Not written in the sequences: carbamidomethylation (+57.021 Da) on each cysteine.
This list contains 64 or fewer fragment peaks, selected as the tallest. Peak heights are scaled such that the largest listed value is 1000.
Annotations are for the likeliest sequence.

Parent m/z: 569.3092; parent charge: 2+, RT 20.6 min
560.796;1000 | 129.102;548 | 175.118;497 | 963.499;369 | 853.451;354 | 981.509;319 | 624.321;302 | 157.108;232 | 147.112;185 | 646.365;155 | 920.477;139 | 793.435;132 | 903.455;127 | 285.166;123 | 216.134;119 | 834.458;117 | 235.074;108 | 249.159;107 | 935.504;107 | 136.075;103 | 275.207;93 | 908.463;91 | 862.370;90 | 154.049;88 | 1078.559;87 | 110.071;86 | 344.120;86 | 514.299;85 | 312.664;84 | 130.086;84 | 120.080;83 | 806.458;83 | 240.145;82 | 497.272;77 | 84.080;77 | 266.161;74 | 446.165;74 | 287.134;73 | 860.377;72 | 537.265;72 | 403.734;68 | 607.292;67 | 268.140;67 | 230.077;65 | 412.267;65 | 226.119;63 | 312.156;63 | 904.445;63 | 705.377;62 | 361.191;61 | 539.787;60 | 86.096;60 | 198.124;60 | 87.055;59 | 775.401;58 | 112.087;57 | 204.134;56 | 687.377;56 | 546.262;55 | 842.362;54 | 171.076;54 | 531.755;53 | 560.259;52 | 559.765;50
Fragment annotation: 175.118 (y1+) | 514.299 (y4+) | 853.451 (y7+) | 981.509 (y8+) | 285.166 (b2+) | 624.321 (b5+) | 312.664 (b5++) | 361.191 (b6++) | 834.458 (b7+) | 963.499 (b8+) | 157.108 (y1-H2O+) | 287.134 (y2-NH3+) | 497.272 (y4-NH3+) | 268.140 (b2-NH3+) | 607.292 (b5-NH3+) | 806.458 (a7+) | 935.504 (a8+) | 560.796 (parent-NH3++) | 198.124 (internal-QP-CO) | 226.119 (internal-QP) | 86.096 (imm. L/I) | 87.055 (imm. N) | 112.087 (imm. R-NH3)
Interpretation: RQPQNPIER
Confidence: almost certain, 99%
Close rivals: none
PTMs: none
Calculated monoisotopic mass: 1136.6051 Da
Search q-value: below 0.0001
Precursor neutral mass: 1136.604 Da
Another precursor seems to contribute: GGNDFSFHKK (2+, m/z 568.78): 147.112 (y1+) | 275.207 (y2+) | 344.120 (b4+) | 412.267 (y3+) | 646.365 (y5+) | 793.435 (y6+) | 908.463 (y7+)

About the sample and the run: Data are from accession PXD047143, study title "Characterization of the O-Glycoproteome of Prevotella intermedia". organism=Prevotella intermedia ATCC 25611 = DSM 20706. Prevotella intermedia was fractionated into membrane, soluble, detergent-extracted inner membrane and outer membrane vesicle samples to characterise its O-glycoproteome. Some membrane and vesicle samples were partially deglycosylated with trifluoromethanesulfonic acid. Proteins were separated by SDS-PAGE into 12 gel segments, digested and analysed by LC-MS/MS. Conditions of this sample: strain: ATCC 25611. The digest was prepared with trypsin. The measurements were made on Orbitrap Fusion Lumos.